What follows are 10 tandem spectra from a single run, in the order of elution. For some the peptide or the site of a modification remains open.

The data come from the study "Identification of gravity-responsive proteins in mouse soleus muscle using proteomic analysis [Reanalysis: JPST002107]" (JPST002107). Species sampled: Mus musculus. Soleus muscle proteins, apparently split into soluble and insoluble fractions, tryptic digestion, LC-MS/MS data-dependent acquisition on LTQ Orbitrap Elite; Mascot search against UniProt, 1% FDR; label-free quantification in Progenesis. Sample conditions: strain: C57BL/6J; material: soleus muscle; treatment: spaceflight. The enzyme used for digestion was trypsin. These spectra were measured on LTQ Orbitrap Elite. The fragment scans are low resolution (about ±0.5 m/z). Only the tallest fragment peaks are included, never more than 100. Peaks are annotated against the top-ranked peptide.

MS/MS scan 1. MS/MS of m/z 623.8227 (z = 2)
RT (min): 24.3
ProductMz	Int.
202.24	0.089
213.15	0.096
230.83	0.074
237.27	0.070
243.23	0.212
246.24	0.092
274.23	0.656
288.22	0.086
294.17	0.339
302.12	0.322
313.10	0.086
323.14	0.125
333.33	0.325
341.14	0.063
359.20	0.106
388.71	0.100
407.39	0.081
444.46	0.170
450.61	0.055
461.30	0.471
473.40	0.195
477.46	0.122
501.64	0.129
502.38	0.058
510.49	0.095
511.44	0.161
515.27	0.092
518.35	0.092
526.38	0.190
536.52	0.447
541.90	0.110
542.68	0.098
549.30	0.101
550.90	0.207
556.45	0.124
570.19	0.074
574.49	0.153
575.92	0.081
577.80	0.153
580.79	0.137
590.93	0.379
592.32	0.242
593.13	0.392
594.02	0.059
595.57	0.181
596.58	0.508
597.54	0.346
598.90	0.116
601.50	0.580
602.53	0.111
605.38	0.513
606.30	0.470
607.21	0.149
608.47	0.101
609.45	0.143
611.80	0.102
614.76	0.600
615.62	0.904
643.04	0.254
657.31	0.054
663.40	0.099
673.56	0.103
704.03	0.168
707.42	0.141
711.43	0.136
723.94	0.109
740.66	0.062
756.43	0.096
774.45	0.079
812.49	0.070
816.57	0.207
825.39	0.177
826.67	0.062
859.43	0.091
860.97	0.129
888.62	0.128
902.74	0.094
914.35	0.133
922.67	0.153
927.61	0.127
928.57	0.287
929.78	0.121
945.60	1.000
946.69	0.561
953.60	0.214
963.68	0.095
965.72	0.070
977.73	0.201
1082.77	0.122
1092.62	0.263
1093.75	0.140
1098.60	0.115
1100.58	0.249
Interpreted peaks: 294.17 (y(2)); 536.52 (y(4)); 673.56 (y(5)); 774.45 (y(6)); 888.62 (y(7)); 945.60 (y(8)); 1092.62 (y(9)); 302.12 (b(2)); 359.20 (b(3)); 574.49 (b(5)); 711.43 (b(6)); 825.39 (b(7)); 953.60 (b(8)); 1100.58 (b(9)); 518.35 (y(4)-H2O); 928.57 (y(8)-NH3); 341.14 (b(3)-H2O); 274.23 (a(2)); 473.40 (b(4) or y(8)(2+)); 614.76 (parent-H2O(2+)); 946.69 (y(8)+i); 1093.75 (y(9)+i)
Likeliest peptide: [Carbamidomethyl]-PFGNTHNKFK
P(correct): 0.85
Other possibilities: none
Mass error: +4.3 ppm | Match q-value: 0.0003

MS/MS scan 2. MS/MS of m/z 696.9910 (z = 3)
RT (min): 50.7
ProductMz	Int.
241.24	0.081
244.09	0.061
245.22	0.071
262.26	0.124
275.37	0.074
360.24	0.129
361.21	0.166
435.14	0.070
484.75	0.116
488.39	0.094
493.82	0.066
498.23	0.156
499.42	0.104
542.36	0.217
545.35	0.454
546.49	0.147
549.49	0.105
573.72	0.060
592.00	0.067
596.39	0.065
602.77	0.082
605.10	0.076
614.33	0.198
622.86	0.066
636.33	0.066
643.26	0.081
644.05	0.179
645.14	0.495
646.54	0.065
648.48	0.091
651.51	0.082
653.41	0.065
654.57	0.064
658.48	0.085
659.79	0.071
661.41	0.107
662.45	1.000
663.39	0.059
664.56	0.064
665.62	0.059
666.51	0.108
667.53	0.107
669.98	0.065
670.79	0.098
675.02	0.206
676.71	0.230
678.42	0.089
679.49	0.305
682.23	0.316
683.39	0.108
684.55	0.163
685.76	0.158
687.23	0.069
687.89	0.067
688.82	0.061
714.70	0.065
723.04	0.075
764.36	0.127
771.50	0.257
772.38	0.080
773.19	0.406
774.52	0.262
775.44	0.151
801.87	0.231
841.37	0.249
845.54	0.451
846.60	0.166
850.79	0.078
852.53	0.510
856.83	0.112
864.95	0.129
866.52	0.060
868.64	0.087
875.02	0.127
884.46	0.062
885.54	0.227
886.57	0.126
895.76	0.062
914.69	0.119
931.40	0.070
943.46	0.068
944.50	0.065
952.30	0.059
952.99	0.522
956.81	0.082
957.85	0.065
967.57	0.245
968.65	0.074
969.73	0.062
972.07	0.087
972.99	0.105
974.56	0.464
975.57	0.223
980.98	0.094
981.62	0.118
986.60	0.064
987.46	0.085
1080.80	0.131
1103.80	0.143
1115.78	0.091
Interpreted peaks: 262.26 (y(2)); 361.21 (y(3)); 498.23 (y(4)); 774.52 (y(6)); 845.54 (y(7)); 974.56 (y(8)); 773.19 (y(13)(2+)); 980.98 (y(16)(2+)); 545.35 (b(4)); 771.50 (b(6)); 885.54 (b(7)); 986.60 (b(8)); 493.82 (b(8)(2+)); 622.86 (b(10)(2+)); 658.48 (b(11)(2+)); 723.04 (b(12)(2+)); 864.95 (b(14)(2+)); 914.69 (b(15)(2+)); 245.22 (y(2)-NH3); 549.49 (b(9)-H2O(2+)); 972.07 (b(16)(2+) or y(16)-H2O(2+)); 546.49 (b(4)+i); 772.38 (b(6)+i); 775.44 (y(6)+i); 846.60 (y(7)+i); 886.57 (b(7)+i); 975.57 (y(8)+i)
Likeliest peptide: KPFD[Carbamidomethyl]PENTEEAEFHVDK
P(correct): 0.30
Other possibilities: K[Carbamidomethyl]PFDPENTEEAEFHVDK (0.25); [Carbamidomethyl]-KPFDPENTEEAEFHVDK (0.20)
Localization is not certain.

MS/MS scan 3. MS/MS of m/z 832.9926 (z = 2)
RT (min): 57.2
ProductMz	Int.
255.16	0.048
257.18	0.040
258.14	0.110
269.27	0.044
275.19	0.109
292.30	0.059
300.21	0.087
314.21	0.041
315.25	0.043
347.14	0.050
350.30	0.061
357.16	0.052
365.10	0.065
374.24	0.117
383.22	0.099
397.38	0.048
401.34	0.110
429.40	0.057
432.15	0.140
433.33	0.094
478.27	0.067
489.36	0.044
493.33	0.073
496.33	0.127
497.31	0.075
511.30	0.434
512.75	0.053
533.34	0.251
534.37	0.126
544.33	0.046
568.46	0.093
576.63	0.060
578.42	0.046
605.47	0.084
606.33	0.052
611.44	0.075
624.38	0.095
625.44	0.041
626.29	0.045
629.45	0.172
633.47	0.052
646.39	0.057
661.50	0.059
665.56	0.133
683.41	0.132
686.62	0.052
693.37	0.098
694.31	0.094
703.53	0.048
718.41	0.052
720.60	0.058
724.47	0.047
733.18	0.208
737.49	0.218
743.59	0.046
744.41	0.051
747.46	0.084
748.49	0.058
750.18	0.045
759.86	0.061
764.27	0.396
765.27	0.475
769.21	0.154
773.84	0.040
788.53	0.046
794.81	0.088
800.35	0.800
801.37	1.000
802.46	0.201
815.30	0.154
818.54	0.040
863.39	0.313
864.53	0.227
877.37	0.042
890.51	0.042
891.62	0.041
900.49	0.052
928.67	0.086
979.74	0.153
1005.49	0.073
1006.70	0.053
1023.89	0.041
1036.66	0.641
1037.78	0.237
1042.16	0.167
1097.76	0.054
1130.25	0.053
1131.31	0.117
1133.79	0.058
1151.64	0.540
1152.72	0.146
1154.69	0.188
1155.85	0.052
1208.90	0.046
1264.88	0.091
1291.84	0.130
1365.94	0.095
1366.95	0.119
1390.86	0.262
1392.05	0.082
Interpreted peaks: 275.19 (y(2)); 374.24 (y(3)); 511.30 (y(4)); 624.38 (y(5)); 737.49 (y(6)); 979.74 (y(8)); 1036.66 (y(9)); 1151.64 (y(10)); 1264.88 (y(11)); 1365.94 (y(12)); 683.41 (y(12)(2+)); 733.18 (y(13)(2+)); 300.21 (b(3)); 401.34 (b(4)); 629.45 (b(6)); 928.67 (b(9)); 1154.69 (b(11)); 1291.84 (b(12)); 1390.86 (b(13)); 257.18 (y(2)-H2O); 258.14 (y(2)-NH3); 357.16 (y(3)-NH3); 493.33 (y(4)-H2O); 383.22 (b(4)-H2O); 496.33 (b(5)-H2O); 611.44 (b(6)-H2O); 900.49 (a(9)); 625.44 (y(5)+i); 1037.78 (y(9)+i); 1152.72 (y(10)+i); 1155.85 (b(11)+i); 1392.05 (b(13)+i)
Likeliest peptide: SLVTLDGGK[Carbamidomethyl]LIHVQK
P(correct): 0.70
Other possibilities: none

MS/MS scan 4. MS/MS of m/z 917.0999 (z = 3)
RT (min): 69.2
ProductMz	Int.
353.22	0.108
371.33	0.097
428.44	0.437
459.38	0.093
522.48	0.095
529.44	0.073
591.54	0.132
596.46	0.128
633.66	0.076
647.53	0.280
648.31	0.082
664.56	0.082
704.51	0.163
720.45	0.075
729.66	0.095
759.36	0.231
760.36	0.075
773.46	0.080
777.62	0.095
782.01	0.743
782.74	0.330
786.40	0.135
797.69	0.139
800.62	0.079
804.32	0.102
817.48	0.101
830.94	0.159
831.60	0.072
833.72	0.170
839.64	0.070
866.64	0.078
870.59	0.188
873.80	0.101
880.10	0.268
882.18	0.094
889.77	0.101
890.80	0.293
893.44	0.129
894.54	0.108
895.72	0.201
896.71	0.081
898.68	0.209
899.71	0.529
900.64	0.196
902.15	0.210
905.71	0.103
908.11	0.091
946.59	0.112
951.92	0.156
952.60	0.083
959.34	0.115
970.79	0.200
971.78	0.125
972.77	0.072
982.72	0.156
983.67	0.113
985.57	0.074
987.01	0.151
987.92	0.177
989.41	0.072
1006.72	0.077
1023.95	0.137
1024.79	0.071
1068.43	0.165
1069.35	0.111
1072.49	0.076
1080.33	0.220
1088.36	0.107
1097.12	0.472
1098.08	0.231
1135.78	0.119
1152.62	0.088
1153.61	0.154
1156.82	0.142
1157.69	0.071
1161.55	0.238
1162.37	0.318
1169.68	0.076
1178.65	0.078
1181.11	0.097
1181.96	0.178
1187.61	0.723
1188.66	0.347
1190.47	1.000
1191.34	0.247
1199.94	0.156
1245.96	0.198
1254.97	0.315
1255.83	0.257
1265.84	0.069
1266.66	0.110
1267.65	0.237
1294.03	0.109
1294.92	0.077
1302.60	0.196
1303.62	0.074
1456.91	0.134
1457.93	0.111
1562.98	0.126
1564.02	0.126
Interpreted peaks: 428.44 (y(4)); 591.54 (y(5)); 704.51 (y(6)); 833.72 (y(7)); 970.79 (y(8)); 1156.82 (y(9)); 647.53 (y(10)(2+)); 1562.98 (y(13)); 782.01 (y(13)(2+)); 1068.43 (y(18)(2+)); 1187.61 (b(10)); 1456.91 (b(13)); 797.69 (b(14)(2+)); 890.80 (b(15)(2+)); 959.34 (b(16)(2+)); 1080.33 (b(18)(2+)); 1161.55 (b(19)(2+)); 1266.66 (b(21)(2+)); 952.60 (y(8)-H2O); 831.60 (b(7)-H2O); 1169.68 (b(10)-H2O); 971.78 (y(8)+i); 1157.69 (y(9)+i); 1188.66 (b(10)+i); 1457.93 (b(13)+i); 1564.02 (y(13)+i)
Likeliest peptide: [Carbamyl]-AKEWGYASHNGPDHWHELYPIAK
P(correct): 0.25
Other possibilities: AK[Carbamyl]EWGYASHNGPDHWHELYPIAK (0.10)
Localization is not certain.

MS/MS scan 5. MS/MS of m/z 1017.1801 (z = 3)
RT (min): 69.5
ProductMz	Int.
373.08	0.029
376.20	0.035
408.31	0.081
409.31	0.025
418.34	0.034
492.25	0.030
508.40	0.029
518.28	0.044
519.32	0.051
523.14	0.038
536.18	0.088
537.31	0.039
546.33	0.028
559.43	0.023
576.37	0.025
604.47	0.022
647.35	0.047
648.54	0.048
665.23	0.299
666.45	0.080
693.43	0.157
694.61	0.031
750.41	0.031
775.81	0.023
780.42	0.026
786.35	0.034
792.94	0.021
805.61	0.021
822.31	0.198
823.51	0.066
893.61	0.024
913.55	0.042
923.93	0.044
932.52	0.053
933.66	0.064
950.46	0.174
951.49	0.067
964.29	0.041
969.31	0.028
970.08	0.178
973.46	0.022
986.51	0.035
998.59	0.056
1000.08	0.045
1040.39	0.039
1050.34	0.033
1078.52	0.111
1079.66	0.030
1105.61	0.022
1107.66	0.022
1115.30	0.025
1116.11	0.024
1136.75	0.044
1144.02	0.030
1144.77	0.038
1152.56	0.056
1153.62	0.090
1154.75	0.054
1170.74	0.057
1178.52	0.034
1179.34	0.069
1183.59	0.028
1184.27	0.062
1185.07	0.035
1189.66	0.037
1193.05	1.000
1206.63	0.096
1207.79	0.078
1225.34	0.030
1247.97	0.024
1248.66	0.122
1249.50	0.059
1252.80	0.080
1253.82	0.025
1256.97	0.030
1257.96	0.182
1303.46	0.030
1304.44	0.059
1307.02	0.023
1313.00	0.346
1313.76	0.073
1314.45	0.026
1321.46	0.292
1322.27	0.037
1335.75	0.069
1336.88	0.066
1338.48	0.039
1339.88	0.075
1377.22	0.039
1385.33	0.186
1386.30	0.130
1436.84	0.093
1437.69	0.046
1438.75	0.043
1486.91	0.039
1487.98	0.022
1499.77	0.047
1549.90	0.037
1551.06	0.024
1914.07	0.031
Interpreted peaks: 418.34 (y(4)); 546.33 (y(5)); 693.43 (y(6)); 822.31 (y(7)); 950.46 (y(8)); 1078.52 (y(9)); 1206.63 (y(10)); 1335.75 (y(11)); 1436.84 (y(12)); 1549.90 (y(13)); 1144.02 (y(20)(2+)); 1193.05 (y(21)(2+)); 1321.46 (y(23)(2+)); 1385.33 (y(24)(2+)); 408.31 (b(4)); 536.18 (b(5)); 665.23 (b(6)); 1136.75 (b(11)); 1499.77 (b(14)); 750.41 (b(14)(2+)); 1178.52 (b(21)(2+)); 1313.00 (y(23)-NH3(2+)); 518.28 (b(5)-H2O); 647.35 (b(6)-H2O); 409.31 (b(4)+i); 537.31 (b(5)+i); 694.61 (y(6)+i); 951.49 (y(8)+i); 1079.66 (y(9)+i); 1207.79 (y(10)+i); 1336.88 (y(11)+i); 1551.06 (y(13)+i)
Likeliest peptide: AAHKQEPGLGFSFELTEQQKEFQATAR via the M+1 peak
P(correct): 0.85
Other possibilities: none

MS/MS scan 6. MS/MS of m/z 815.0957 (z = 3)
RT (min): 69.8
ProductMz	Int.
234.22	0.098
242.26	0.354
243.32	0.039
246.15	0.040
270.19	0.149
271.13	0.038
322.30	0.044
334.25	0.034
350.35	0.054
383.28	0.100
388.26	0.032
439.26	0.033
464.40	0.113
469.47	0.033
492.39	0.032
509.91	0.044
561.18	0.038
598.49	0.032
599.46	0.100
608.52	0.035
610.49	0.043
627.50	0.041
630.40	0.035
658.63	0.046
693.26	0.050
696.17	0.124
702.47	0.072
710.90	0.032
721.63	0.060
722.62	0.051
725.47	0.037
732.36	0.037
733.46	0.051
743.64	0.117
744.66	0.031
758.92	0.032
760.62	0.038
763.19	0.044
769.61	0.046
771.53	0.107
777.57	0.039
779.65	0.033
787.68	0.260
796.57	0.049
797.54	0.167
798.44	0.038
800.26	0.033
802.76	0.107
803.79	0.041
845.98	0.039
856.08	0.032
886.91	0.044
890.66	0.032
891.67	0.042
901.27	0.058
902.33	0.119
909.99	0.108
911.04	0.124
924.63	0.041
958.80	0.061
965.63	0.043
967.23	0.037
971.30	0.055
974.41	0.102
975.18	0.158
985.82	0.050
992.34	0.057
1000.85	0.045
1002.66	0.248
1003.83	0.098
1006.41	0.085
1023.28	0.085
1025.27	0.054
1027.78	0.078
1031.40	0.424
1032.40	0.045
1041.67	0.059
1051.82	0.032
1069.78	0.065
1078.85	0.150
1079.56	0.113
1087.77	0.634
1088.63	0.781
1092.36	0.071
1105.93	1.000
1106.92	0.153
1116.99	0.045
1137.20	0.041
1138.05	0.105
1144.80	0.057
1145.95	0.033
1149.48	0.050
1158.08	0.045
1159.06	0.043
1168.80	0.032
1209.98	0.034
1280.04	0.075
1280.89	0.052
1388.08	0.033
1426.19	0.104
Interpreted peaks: 234.22 (y(2)); 733.46 (y(7)); 696.17 (y(12)(2+)); 464.40 (y(12)(3+)); 909.99 (y(16)(2+)); 974.41 (y(17)(2+)); 1031.40 (y(18)(2+)); 1087.77 (y(19)(2+)); 1137.20 (y(20)(2+)); 270.19 (b(2)); 383.28 (b(3)); 924.63 (b(8)); 856.08 (b(14)(2+)); 891.67 (b(15)(2+)); 1105.93 (b(19)(2+)); 242.26 (a(2))
Likeliest peptide: [Carbamidomethyl]-LVILEGELERSEERAEVAESK
P(correct): 0.85
Other possibilities: none
Mass error: +2.1 ppm | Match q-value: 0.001

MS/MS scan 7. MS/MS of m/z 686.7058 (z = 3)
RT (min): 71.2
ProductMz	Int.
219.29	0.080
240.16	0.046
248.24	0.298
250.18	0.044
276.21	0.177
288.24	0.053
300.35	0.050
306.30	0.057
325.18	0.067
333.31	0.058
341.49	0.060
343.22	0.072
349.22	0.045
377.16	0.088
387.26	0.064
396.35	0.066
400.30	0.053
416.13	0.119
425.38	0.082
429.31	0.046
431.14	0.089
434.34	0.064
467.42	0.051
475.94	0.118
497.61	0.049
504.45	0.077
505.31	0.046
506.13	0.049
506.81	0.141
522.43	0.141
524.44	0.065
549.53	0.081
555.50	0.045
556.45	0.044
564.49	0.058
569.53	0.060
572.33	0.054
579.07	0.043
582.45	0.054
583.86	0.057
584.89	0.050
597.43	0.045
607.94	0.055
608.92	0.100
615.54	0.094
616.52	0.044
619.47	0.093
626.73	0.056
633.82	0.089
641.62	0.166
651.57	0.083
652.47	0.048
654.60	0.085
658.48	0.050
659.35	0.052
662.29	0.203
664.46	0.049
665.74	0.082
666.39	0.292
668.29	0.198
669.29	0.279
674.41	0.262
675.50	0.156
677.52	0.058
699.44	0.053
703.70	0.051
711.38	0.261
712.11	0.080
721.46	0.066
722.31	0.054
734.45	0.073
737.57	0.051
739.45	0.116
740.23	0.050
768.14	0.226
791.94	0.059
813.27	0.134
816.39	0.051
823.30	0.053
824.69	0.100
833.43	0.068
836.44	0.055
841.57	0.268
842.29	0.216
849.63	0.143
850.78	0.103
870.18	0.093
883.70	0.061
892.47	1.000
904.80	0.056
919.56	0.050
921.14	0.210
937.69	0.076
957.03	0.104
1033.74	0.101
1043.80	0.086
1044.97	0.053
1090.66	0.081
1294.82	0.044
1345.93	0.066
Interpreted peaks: 582.45 (y(5)); 849.63 (y(8)); 425.38 (y(8)(2+)); 475.94 (y(9)(2+)); 597.43 (y(11)(2+)); 662.29 (y(12)(2+)); 711.38 (y(13)(2+)); 768.14 (y(14)(2+)); 841.57 (y(15)(2+)); 870.18 (y(16)(2+)); 219.29 (b(2)); 377.16 (b(4)); 524.44 (b(5)); 892.47 (b(17)(2+)); 734.45 (y(7)-H2O); 619.47 (b(6)-H2O)
Likeliest peptide: AFTGFIVEAD[Carbamidomethyl]TPGIHIGKK
P(correct): 0.45
Other possibilities: [Carbamidomethyl]-AFTGFIVEADTPGIHIGKK (0.15); AFTGFIVE[Carbamidomethyl]ADTPGIHIGKK (0.10)
Localization is not certain.

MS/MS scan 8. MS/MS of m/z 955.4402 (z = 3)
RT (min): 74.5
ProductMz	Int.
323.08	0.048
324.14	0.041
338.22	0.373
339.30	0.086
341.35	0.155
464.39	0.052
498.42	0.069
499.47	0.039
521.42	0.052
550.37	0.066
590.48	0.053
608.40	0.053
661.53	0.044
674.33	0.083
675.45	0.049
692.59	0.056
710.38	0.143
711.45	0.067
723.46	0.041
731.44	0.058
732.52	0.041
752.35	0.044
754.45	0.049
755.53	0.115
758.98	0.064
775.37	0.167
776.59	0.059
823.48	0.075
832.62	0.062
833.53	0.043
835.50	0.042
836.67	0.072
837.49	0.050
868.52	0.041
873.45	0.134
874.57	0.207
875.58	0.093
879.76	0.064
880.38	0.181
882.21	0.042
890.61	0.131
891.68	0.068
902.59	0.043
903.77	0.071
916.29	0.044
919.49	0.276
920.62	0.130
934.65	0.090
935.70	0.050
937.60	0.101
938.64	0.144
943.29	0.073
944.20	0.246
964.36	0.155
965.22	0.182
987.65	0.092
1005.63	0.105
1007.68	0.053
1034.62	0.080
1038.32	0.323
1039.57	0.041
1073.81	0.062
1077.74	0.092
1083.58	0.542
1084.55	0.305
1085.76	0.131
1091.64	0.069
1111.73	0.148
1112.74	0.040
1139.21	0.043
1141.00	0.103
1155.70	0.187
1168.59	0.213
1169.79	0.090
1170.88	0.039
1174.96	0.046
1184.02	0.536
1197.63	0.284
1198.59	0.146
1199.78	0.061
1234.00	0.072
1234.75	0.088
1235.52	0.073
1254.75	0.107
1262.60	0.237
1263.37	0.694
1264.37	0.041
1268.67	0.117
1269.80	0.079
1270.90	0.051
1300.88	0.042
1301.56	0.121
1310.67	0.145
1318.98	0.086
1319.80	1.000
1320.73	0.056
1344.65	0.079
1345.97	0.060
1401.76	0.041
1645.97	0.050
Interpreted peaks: 674.33 (y(5)); 775.37 (y(6)); 874.57 (y(7)); 1197.63 (y(9)); 1344.65 (y(10)); 1645.97 (y(13)); 964.36 (y(15)(2+)); 1038.32 (y(16)(2+)); 1111.73 (y(17)(2+)); 1262.60 (y(21)(2+)); 341.35 (b(3)); 937.60 (b(9)); 873.45 (b(22)(3+)); 919.49 (b(9)-H2O); 875.58 (y(7)+i); 920.62 (b(9)-H2O+i); 1198.59 (y(9)+i)
Likeliest peptide: QVIGTGSFFPK[Carbamidomethyl]GEDFYC[Carbamidomethyl]VTC[Carbamidomethyl]HETK
P(correct): 0.40
Other possibilities: QVIGTGSFFPKGED[Carbamidomethyl]FYC[Carbamidomethyl]VTC[Carbamidomethyl]HETK (0.25); QVIGTGSFFPKGE[Carbamidomethyl]DFYC[Carbamidomethyl]VTC[Carbamidomethyl]HETK (0.10)
Localization is not certain.

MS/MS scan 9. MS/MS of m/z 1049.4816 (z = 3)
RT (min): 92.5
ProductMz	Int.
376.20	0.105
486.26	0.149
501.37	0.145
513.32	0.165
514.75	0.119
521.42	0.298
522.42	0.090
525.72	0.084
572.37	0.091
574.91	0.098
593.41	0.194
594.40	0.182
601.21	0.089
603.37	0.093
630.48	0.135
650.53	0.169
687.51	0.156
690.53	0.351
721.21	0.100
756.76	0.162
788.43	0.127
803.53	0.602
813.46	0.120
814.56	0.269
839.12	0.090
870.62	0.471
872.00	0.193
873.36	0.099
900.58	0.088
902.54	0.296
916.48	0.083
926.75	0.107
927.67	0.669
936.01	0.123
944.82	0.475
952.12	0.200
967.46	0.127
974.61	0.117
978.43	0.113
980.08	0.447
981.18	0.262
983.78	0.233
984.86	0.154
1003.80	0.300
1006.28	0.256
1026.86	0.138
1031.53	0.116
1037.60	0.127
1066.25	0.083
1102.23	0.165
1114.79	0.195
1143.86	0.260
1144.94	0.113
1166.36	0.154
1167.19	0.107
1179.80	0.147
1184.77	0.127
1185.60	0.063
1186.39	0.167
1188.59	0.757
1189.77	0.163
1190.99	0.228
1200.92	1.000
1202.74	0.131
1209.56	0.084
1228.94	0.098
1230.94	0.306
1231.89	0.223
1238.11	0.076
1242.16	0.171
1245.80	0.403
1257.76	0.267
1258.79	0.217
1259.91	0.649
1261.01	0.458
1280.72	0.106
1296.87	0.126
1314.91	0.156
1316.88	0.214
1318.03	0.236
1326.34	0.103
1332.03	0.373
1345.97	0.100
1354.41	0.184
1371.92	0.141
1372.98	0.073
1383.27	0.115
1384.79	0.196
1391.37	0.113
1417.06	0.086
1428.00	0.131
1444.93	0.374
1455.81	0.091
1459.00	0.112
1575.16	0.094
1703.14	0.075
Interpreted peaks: 593.41 (y(5)); 756.76 (y(6)); 870.62 (y(7)); 983.78 (y(8)); 1143.86 (y(9)); 1200.92 (y(10)); 601.21 (y(10)(2+)); 1314.91 (y(11)); 1703.14 (y(14)); 980.08 (y(17)(2+)); 1102.23 (y(19)(2+)); 1166.36 (y(20)(2+)); 1230.94 (y(21)(2+)); 687.51 (b(6)); 1188.59 (b(10)); 1259.91 (b(11)); 1316.88 (b(12)); 1444.93 (b(13)); 1296.87 (y(11)-H2O); 926.75 (b(8)-H2O); 927.67 (b(8)-NH3); 944.82 (y(16)(2+) or b(8)); 984.86 (y(8)+i); 1144.94 (y(9)+i); 1189.77 (b(10)+i); 1261.01 (b(11)+i)
Likeliest peptide: LTEDEVEKLMAGQED[Carbamidomethyl]SNGC[Carbamidomethyl]INYEAFVK
P(correct): 0.40
Other possibilities: LTEDEVEKLMAGQE[Carbamidomethyl]DSNGC[Carbamidomethyl]INYEAFVK (0.30)
Localization is not certain.

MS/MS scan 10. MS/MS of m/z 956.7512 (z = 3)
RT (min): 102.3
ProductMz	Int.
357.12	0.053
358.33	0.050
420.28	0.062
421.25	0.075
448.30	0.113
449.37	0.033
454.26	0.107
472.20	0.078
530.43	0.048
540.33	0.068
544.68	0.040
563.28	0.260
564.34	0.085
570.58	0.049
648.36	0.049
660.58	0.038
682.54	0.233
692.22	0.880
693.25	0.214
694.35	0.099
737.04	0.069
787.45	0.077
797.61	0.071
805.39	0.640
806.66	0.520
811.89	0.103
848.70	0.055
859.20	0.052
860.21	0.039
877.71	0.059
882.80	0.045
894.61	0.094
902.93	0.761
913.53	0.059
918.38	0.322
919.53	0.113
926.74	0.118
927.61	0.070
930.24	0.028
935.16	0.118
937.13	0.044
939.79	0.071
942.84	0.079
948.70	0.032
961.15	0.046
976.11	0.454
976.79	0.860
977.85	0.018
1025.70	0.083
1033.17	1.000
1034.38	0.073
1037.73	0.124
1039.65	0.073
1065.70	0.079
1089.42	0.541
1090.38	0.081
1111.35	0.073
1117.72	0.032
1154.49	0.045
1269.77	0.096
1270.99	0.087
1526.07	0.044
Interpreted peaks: 682.54 (y(5)); 797.61 (y(6)); 926.74 (y(7)); 1025.70 (y(8)); 737.04 (y(11)(2+)); 859.20 (y(13)(2+)); 976.11 (y(15)(2+)); 1089.42 (y(17)(2+)); 448.30 (b(4)); 563.28 (b(5)); 692.22 (b(6)); 805.39 (b(7)); 918.38 (b(8)); 1065.70 (b(9)); 787.45 (b(7)-H2O); 913.53 (b(15)-H2O(2+)); 420.28 (a(4)); 449.37 (b(4)+i); 564.34 (b(5)+i); 693.25 (b(6)+i); 919.53 (b(8)+i); 927.61 (y(7)+i)
Likeliest peptide: C[Pyro-carbamidomethyl]SGC[Carbamidomethyl]DEIIFSEDYQRVEDLAWHR
P(correct): 0.70
Other possibilities: none